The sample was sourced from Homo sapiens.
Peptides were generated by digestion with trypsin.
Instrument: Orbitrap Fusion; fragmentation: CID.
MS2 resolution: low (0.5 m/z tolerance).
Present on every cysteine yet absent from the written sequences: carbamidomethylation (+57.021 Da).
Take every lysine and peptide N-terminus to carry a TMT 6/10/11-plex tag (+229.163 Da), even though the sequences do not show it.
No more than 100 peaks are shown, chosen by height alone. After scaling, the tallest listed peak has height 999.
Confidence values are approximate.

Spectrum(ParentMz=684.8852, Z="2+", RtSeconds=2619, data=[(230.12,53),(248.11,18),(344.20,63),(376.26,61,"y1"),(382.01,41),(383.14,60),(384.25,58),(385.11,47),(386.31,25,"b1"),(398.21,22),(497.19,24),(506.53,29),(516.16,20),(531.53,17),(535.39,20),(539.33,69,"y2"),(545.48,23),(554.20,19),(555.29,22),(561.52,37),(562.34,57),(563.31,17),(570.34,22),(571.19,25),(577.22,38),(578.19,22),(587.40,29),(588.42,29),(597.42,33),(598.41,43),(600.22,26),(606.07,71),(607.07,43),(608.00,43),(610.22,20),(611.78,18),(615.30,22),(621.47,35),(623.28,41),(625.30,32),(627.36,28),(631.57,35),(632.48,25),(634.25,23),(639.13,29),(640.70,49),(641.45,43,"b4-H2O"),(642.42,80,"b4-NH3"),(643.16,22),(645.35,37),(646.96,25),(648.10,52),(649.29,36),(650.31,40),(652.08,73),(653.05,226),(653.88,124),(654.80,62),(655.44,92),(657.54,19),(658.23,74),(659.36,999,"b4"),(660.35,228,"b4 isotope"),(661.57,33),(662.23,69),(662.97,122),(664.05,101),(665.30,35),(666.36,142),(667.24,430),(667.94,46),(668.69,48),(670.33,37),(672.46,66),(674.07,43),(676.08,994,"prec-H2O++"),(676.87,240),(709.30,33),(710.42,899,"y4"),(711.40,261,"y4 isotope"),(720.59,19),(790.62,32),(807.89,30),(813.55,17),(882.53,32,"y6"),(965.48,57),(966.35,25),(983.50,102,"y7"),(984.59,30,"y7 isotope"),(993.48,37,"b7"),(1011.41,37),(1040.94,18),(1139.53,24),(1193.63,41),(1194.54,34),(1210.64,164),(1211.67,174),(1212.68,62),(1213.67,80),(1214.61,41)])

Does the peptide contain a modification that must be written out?
No modification to report.

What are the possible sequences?
RTGDGNYK
How sure: confident

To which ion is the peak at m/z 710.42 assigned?
The ion y4 gives the peak at m/z 710.42; it corresponds to the last 4 residues (GNYK), charge 1+.